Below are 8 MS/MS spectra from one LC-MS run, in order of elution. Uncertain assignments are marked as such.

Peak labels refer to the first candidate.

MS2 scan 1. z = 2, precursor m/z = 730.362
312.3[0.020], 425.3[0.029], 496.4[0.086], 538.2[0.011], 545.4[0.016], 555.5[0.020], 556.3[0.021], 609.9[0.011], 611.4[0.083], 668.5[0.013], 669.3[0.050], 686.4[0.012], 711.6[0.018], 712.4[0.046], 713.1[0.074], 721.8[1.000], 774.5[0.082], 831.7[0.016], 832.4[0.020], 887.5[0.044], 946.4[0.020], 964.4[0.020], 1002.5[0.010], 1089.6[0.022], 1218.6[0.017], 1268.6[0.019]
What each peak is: 312.3: y2 +HR, 425.3: y3 +I, 496.4: y4 +A, 611.4: y5 +N[Deamidated], 774.5: y6 +Y, 887.5: y7 +I, 1089.6: y9 +SD, 686.4: b6, 556.3: b5-NH3, 669.3: b6-NH3, 832.4: b7-NH3, 1268.6: b11-NH3, 721.8: precursor-H2O^2
Ranking: {"QLESDIYN[Deamidated]AIHR": "secure, 99%"}
PTMs: deamidation on N8; Bonds covered: 7 of 11; Stretches of unproven order: Q1-E3, S4-D5, H11-R12

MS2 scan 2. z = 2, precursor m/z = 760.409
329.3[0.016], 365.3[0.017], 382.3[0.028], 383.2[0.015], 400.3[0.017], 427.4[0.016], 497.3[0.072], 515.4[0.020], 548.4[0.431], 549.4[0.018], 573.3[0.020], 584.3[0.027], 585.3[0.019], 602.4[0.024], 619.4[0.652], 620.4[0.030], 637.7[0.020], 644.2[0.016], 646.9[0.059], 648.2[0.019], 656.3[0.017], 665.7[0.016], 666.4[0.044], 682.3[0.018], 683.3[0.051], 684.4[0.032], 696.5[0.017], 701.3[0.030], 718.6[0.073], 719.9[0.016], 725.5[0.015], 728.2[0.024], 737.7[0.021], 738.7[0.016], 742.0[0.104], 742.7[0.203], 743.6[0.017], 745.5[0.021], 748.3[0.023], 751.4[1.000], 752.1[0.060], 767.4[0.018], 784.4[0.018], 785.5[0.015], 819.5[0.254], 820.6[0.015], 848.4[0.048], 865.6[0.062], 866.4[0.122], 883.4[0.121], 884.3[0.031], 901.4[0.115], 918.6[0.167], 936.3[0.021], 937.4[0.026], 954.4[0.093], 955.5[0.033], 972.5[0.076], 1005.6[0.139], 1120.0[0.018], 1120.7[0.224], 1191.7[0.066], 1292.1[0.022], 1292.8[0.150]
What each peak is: 548.4: y4, 619.4: y5 +A, 718.6: y6 +V, 819.5: y7 +T, 918.6: y8 +V, 1005.6: y9 +S, 1120.7: y10 +N[Deamidated], 1191.7: y11 +A, 1292.8: y12 +T, 646.9: y12^2, 515.4: b5, 701.3: b7 +SV, 901.4: b9 +TV, 972.5: b10 +A, 382.3: b4-H2O, 497.3: b5-H2O, 584.3: b6-H2O, 683.3: b7-H2O, 883.4: b9-H2O, 751.4: precursor-H2O^2, 549.4: y4 M+1, 620.4: y5 M+1, 820.6: y7 M+1, 884.3: b9-H2O M+1
Ranking: {"QVTAN[Deamidated]SVTVAPYIR": "secure, 99%"}
PTMs: deamidation on N5; Bonds covered: 9 of 13; From protein: Outer membrane beta-barrel protein (BatF92_23920, A0A173VGV4); Stretches of unproven order: Q1-V2, P11-R14

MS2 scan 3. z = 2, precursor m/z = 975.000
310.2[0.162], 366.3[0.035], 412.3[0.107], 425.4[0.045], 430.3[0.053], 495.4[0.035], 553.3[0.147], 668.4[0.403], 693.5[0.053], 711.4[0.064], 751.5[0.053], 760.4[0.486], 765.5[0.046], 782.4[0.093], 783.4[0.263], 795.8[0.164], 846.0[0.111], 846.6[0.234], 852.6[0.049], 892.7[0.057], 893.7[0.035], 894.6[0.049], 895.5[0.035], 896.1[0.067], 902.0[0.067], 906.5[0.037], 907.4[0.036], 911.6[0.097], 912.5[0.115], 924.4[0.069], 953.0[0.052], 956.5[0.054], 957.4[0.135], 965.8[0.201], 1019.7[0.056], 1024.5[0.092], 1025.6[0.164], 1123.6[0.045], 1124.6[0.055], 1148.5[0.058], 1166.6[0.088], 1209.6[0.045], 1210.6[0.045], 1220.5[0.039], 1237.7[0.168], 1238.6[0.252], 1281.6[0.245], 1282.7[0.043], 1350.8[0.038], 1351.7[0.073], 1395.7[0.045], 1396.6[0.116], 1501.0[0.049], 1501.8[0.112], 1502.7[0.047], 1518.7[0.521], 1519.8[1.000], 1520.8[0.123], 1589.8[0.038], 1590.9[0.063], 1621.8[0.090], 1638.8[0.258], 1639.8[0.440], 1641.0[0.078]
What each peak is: 310.2: y2 +YK, 425.4: y3 +D, 553.3: y4 +K, 668.4: y5 +D, 783.4: y6 +N[Deamidated], 912.5: y7 +E, 1025.6: y8 +I, 1124.6: y9 +V, 1238.6: y10 +N, 1351.7: y11 +I, 1519.8: y13 +PA, 760.4: y13^2, 1590.9: y14 +A, 795.8: y14^2, 846.6: y15^2 +T, 896.1: y16^2 +V, 430.3: b5, 711.4: b8 +PAI, 1166.6: b12, 1281.6: b13 +N[Deamidated], 1396.6: b14 +D, 1639.8: b16 +KD, 902.0: b17^2 +Y, 765.5: y6-H2O, 894.6: y7-H2O, 1220.5: y10-H2O, 1501.8: y13-H2O, 751.5: y13-H2O^2, 412.3: b5-H2O, 693.5: b8-H2O, 906.5: b10-H2O, 1019.7: b11-H2O, 1621.8: b16-H2O, 965.8: precursor-H2O^2, 895.5: y7-H2O M+1, 1282.7: b13 M+1, 1520.8: y13 M+1, 1641.0: b16 M+1
Ranking: {"TGVTAPAINVIEN[Deamidated]DKDYK": "secure, 99%"}
PTMs: deamidation on N13; Bonds covered: 15 of 17; From protein: Hsp20/alpha crystallin family protein (DW011_06320, A0A0P0FDI3); Stretches of unproven order: T1-G2, P6-A7

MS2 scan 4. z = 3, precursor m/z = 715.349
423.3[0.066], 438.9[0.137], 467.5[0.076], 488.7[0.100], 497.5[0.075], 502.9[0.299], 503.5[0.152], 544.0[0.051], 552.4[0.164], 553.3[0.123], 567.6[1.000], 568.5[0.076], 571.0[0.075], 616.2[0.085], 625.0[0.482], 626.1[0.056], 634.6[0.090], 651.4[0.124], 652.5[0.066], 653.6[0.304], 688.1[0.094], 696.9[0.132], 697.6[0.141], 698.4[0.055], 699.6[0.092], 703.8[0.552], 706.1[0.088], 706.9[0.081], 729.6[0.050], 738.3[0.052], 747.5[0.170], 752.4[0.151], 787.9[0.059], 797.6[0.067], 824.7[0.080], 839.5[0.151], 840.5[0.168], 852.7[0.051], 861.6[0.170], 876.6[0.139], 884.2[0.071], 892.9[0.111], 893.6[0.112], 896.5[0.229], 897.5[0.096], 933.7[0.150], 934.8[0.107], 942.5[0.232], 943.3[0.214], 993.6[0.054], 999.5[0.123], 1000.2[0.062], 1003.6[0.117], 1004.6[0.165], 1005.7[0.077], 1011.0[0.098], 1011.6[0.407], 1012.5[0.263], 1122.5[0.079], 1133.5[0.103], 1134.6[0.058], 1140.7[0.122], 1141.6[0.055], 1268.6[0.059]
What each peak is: 423.3: y3 +FEK, 552.4: y4 +E, 651.4: y5 +V, 752.4: y6 +T, 839.5: y7 +S, 896.5: y8 +G, 1011.6: y9 +N[Deamidated], 1140.7: y10 +E, 571.0: y10^2, 1268.6: y12 +GA, 699.6: y13^2 +E, 824.7: y15^2 +HI, 892.9: y16^2 +H, 942.5: y17^2 +V, 497.5: b4, 876.6: b7 +HIE, 438.9: b7^2, 467.5: b8^2 +G, 1004.6: b9 +A, 502.9: b9^2, 1133.5: b10 +E, 567.6: b10^2, 625.0: b11^2 +N[Deamidated], 653.6: b12^2 +G, 696.9: b13^2 +S, 861.6: b16^2 +TVE, 999.5: b18^2 +FE, 993.6: y9-H2O, 884.2: y16-H2O^2, 729.6: b6-H2O, 688.1: b13-H2O^2, 747.5: b6 or b14^2, 933.7: b8 or y17-H2O^2, 652.5: y5 M+1, 897.5: y8 M+1, 1005.7: b9 M+1, 1012.5: y9 M+1, 1134.6: b10 M+1, 1141.6: y10 M+1
Ranking: {"LFVHHIEGAEN[Deamidated]GSTVEFEK": "probable, 95%"}
PTMs: deamidation on N11; Bonds covered: 15 of 18; From protein: Large ribosomal subunit protein bL21 (rplU, Q89ZR2); Stretches of unproven order: L1-F2, H5-I6, F17-E18

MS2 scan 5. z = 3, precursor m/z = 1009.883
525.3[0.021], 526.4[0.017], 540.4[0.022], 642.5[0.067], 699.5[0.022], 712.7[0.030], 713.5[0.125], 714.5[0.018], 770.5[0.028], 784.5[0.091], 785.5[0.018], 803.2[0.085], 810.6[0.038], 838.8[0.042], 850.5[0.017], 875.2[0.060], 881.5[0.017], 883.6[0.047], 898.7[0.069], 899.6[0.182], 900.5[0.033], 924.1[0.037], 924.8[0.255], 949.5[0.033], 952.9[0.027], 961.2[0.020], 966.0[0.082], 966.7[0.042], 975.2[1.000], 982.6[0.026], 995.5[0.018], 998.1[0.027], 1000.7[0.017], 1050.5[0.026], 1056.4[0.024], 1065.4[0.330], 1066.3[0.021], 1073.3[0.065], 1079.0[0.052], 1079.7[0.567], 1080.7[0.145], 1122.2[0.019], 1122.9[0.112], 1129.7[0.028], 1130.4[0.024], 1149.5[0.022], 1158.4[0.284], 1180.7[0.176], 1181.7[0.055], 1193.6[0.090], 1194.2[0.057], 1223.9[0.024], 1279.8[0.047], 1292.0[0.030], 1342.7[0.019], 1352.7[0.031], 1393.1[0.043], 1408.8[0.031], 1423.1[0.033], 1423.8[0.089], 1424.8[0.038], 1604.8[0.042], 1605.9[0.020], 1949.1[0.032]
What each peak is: 642.5: y6, 713.5: y7 +A, 784.5: y8 +A, 883.6: y9 +V, 982.6: y10 +V, 1079.7: y11 +P, 540.4: y11^2, 1180.7: y12 +T, 1279.8: y13 +V, 1408.8: y14 +E, 803.2: y16^2 +PV, 838.8: y17^2 +A, 1065.4: y21^2, 1129.7: y22^2 +E, 699.5: b6, 770.5: b7 +A, 899.6: b8 +E, 1352.7: b12, 1423.8: b13 +A, 810.6: b15^2 +PV, 875.2: b16^2 +E, 924.8: b17^2 +V, 1949.1: b18 +T, 975.2: b18^2, 1073.3: b20^2 +PV, 1122.9: b21^2 +V, 1158.4: b22^2 +A, 1193.6: b23^2 +A, 1292.0: b25^2 +PV, 966.0: b18-H2O^2, 714.5: y7 M+1, 785.5: y8 M+1, 900.5: b8 M+1, 1080.7: y11 M+1, 1181.7: y12 M+1, 1424.8: b13 M+1
Ranking: {"AKQQ[Deamidated]ELAEPQVEAPVEVTPVVAAPVTTPK": "uncertain, 45%", "AKQ[Deamidated]QELAEPQVEAPVEVTPVVAAPVTTPK": "uncertain, 45%"}
The fragments leave the site open.

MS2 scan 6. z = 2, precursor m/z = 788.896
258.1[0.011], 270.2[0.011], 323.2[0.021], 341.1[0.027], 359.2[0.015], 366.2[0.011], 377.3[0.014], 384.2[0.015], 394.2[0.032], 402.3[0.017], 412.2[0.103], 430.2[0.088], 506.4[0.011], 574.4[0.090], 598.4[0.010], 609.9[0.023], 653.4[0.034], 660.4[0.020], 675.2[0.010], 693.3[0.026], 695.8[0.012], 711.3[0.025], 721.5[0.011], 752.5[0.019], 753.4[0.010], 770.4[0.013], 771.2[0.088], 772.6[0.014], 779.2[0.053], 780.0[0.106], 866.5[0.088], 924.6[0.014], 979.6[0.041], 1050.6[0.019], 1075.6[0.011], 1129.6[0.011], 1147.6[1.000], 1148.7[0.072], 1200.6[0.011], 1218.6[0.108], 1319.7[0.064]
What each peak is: 653.4: y5, 866.5: y7 +NV, 979.6: y8 +I, 1147.6: y10 +PA, 574.4: y10^2, 1218.6: y11 +A, 609.9: y11^2, 1319.7: y12 +T, 660.4: y12^2, 430.2: b5, 711.3: b8 +PAI, 1129.6: y10-H2O, 341.1: b4-H2O, 412.2: b5-H2O, 693.3: b8-H2O, 780.0: precursor-H2O^2, 1148.7: y10 M+1
Ranking: {"AN[Deamidated]ATAPAINVFETEK": "secure, 98%"}
PTMs: deamidation on N2; Bonds covered: 6 of 14; Stretches of unproven order: A1-A3, P6-A7, N9-V10, F11-K15

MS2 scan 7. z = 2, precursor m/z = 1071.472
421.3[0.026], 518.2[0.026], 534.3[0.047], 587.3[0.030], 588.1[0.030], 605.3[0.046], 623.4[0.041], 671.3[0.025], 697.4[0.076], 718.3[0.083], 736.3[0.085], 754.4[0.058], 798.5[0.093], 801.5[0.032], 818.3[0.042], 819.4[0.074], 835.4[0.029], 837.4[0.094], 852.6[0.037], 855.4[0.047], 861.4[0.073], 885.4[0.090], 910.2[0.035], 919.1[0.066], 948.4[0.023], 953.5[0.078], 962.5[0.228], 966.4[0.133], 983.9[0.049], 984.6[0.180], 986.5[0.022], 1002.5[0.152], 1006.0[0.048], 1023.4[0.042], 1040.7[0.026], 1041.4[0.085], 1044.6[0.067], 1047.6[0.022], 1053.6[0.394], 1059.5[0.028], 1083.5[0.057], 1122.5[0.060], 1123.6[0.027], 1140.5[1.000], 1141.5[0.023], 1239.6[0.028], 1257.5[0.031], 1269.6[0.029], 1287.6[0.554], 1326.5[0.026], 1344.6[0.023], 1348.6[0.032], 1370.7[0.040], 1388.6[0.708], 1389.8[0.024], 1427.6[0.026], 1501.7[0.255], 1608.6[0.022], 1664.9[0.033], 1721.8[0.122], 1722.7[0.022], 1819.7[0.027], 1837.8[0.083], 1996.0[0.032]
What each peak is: 534.3: y5, 697.4: y6 +Y, 798.5: y7 +T, 885.4: y8 +S, 986.5: y9 +T, 1083.5: y10 +P, 1140.5: y11 +G, 1287.6: y12 +F, 1388.6: y13 +T, 1501.7: y14 +L, 1664.9: y15 +Y, 1721.8: y16 +G, 861.4: y16^2, 919.1: y17^2 +N[Deamidated], 962.5: y18^2 +S, 1006.0: y19^2 +S, 421.3: b4, 754.4: b7 +GYL, 855.4: b8 +T, 1002.5: b9 +F, 1059.5: b10 +G, 1257.5: b12 +PT, 1344.6: b13 +S, 1608.6: b15 +TY, 1837.8: b17 +ND, 1996.0: b19 +GT, 1122.5: y11-H2O, 1269.6: y12-H2O, 1370.7: y13-H2O, 736.3: b7-H2O, 837.4: b8-H2O, 984.6: b9-H2O, 1041.4: b10-H2O, 1239.6: b12-H2O, 1326.5: b13-H2O, 1427.6: b14-H2O, 1141.5: y11 M+1, 1389.8: y13 M+1
Ranking: {"MSSN[Deamidated]GYLTFGPTSTYNDGTK": "secure, 98%"}
PTMs: deamidation on N4; Bonds covered: 17 of 19; From protein: Tail fiber domain-containing protein (GAN91_03070, A0A1G1U954); Stretches of unproven order: N16-D17, G18-T19

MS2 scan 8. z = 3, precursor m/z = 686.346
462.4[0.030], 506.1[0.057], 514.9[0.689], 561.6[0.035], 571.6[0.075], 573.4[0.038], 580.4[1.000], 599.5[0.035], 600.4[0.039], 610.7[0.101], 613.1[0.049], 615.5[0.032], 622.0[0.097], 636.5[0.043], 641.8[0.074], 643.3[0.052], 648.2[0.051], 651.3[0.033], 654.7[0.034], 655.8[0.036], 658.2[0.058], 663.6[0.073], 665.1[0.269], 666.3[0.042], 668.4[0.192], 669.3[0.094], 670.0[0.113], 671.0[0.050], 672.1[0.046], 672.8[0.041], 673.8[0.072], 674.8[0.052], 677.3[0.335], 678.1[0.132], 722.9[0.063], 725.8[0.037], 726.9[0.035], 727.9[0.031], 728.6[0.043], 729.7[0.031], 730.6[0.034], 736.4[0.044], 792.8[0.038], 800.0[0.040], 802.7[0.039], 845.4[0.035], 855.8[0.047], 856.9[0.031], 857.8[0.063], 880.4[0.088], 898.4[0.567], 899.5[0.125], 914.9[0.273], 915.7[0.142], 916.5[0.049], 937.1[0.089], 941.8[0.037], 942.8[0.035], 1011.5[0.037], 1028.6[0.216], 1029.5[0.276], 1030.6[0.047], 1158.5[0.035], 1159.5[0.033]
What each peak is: 573.4: y5, 1028.6: y9, 514.9: y9^2, 580.4: y10^2 +M, 665.1: y12^2 +GI, 937.1: y17^2, 898.4: b9, 1029.5: b10 +M, 880.4: y16^2 or b9-H2O, 899.5: b9 M+1, 1030.6: b10 M+1
Ranking: {"AIIDSDLGIMPENN[Deamidated]GEVIR": "favoured, 70%", "AIIDSDLGIMPEN[Deamidated]NGEVIR": "outside chance, 30%"}
The fragments leave the site open.
From protein: Ribosome-recycling factor (frr, Q8A5J0)

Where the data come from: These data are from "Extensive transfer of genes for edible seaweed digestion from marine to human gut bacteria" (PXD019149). Derived from Bacteroides thetaiotaomicron. The sample: strain: 3731. Peptides were produced with trypsin as the protease. Setup: LTQ Orbitrap Classic, CID. Fragments were measured at unit resolution, so match them within 0.5 m/z.